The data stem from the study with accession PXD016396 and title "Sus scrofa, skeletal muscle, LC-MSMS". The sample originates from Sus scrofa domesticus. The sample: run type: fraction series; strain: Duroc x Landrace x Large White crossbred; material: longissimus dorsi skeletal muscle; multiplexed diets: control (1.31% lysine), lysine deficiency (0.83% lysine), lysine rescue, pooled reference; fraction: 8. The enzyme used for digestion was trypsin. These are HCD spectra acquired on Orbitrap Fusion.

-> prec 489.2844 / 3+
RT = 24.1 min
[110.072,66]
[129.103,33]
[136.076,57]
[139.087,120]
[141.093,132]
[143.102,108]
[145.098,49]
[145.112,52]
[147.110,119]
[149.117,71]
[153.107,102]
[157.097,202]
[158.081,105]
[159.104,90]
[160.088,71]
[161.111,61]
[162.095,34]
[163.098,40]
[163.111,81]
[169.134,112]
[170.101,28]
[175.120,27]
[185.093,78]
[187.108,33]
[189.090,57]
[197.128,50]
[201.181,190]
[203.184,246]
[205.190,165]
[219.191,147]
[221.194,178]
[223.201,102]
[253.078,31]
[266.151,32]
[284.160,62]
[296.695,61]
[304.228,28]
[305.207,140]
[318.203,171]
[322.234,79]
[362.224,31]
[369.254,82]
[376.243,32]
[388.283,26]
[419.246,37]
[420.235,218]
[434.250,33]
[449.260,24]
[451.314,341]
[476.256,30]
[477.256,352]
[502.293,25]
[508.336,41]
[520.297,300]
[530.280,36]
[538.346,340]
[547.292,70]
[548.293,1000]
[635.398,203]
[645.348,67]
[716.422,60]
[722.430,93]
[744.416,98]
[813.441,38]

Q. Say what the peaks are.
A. 451.31 y1 | 538.35 y2 | 635.40 y3 | 318.20 y3++ | 722.43 y4 | 420.24 b1 | 477.26 b2 | 548.29 b3 | 645.35 b4 | 744.42 b5 | 530.28 b3-H2O | 813.44 b6-H2O | 449.26 a2 | 520.30 a3 | 716.42 a5 | 169.13 internal PV-CO | 187.11 internal VS | 197.13 internal PV | 284.16 internal PVS | 305.21 tag ion

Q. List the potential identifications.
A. (itraq8)-N(deam)GAPVSPSK(itraq8)
Assignment confidence: 99%
Alternative assignments: none close

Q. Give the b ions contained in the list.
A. b1, b2, b3, b4 and b5.

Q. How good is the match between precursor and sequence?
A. Computed m/z 489.2872, giving -5.7 ppm error.

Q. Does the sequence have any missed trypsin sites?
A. Missed cleavages: none.

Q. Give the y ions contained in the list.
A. y1, y2, y3 and y4.